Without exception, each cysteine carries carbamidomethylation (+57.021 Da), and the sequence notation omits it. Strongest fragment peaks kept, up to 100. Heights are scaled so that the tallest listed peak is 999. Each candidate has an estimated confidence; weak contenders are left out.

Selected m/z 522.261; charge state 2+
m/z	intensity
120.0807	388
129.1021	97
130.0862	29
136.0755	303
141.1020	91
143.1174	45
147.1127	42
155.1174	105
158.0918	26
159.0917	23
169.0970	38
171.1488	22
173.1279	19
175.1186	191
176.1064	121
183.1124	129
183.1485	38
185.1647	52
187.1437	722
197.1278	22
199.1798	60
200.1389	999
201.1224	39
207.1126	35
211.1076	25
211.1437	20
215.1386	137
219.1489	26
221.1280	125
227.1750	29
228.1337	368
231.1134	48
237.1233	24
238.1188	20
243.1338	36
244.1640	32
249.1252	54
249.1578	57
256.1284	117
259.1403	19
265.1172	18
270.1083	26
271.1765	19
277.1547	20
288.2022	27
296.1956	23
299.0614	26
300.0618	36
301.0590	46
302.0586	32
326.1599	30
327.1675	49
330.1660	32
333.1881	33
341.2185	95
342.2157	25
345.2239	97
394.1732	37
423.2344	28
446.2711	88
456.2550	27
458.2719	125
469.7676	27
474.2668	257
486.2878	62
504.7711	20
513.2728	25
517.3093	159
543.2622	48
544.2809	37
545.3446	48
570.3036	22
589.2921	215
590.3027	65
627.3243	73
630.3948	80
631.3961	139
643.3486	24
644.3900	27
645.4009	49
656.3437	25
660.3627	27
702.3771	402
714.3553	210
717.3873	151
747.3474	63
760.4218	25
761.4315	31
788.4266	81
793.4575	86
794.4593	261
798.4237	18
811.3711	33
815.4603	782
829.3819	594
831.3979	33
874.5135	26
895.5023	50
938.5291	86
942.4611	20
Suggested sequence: TLDSGFFTR, confident
Elemental formula: C47H70N12O15 | Calculated monoisotopic mass: 1042.5084 Da | Bond coverage: 7 of 8 | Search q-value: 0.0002 | Stretches of unproven order: F7-T8
Fragment assignments: 187.1437 is a(2), 829.3819 is y(7), 120.0807 is Imm-F, 714.3553 is y(6), 175.1186 is y(1), 215.1386 is b(2), 627.3243 is y(5), 811.3711 is y(7)-H2O, 330.1660 is b(3), 423.2344 is y(3), 158.0918 is y(1)-NH3, 570.3036 is y(4), 197.1278 is b(2)-H2O, 942.4611 is y(8), 259.1403 is y(2)-NH3
Looks chimeric with: FTYLASAIR (2+), giving 249.1252 is b(2), 288.2022 is y(2), 446.2711 is y(4), 517.3093 is y(5), 630.3948 is y(6), 793.4575 is y(7)

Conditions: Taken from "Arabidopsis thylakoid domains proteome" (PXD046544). Origin (species): Arabidopsis thaliana. Sample details: strain: Col-0; genotype: wild type; material: thylakoid stroma lamellae fraction. Digestion: trypsin. MS/MS on Q Exactive, fragmentation by HCD.